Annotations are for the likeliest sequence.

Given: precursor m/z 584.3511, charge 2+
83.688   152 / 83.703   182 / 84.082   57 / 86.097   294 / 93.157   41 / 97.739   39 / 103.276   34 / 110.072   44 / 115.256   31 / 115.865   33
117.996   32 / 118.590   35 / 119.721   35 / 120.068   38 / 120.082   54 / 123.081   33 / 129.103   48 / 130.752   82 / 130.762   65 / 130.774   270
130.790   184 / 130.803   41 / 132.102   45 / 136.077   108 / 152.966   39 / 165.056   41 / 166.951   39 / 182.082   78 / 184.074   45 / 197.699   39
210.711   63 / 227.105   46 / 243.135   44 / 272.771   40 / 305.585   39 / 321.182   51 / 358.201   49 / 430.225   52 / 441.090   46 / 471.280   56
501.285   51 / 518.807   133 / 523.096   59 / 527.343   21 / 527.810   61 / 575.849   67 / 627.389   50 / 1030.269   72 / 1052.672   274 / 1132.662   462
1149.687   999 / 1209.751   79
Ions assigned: 86.097 (imm(L/I)), 132.102 (y1), 243.135 (y2-18), 358.201 (y3), 471.280 (y4), 518.807 (b8^2+), 575.849 (p-17^2+), 627.389 (y5), 1052.672 (y8)
What it could be:
1. DRRLRIPEL (confidence 99%)
PTMs: none
Calculated mass: 1166.6884 Da
Precursor error: -0.6 ppm
Matched intensity: 20%
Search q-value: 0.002
Taxon: Homo sapiens
Order taken from the database: R2-L4, P7-E8

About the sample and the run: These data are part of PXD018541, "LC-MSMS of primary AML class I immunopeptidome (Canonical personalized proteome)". Taxon: Homo sapiens. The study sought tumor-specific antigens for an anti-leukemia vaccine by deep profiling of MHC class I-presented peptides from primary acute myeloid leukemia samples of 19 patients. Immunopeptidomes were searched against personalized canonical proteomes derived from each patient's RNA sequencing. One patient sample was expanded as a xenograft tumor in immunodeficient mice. About 98 million thawed leukemic blasts were snap-frozen. MHC class I peptides were immunopurified and analysed by label-free LC-MS/MS on a Q Exactive HF, mostly in two technical replicates per sample. Sample details: material: leukemic blasts; clinical group: acute myeloid leukemia; extract: MHC class I peptides. Protease: none. Run on Q Exactive HF.